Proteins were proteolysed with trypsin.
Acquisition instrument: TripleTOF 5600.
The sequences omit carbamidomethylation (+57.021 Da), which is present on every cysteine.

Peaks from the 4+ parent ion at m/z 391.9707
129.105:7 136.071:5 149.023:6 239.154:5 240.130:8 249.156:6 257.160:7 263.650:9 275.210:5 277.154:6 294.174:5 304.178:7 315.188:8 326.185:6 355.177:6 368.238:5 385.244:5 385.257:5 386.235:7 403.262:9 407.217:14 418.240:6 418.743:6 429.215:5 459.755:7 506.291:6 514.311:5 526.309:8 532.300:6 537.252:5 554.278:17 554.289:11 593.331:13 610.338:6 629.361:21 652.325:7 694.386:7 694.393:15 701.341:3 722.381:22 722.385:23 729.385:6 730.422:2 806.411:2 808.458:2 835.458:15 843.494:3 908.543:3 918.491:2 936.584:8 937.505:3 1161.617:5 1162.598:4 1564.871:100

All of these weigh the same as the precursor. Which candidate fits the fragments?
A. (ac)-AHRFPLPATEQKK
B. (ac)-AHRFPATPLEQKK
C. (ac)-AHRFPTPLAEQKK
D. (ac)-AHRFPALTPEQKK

D
Matched b and y ions stand at 7 for A, 9 for B, 7 for C and 14 for D.

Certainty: 99%
Assignments: 275.210 = y2, 315.188 = y5++, 385.257 = y3-H2O, 386.235 = y3-NH3, 403.262 = y3, 407.217 = b3, 418.240 = b7++, 418.743 = b7++ isotope, 459.755 = b8-H2O++, 506.291 = y9++, 532.300 = y4, 537.252 = b4-NH3, 554.278 = b4, 629.361 = y5, 722.381 = b6, 730.422 = y6, 835.458 = b7, 843.494 = y7, 918.491 = b8-H2O, 1162.598 = b10, 1564.871 = precursor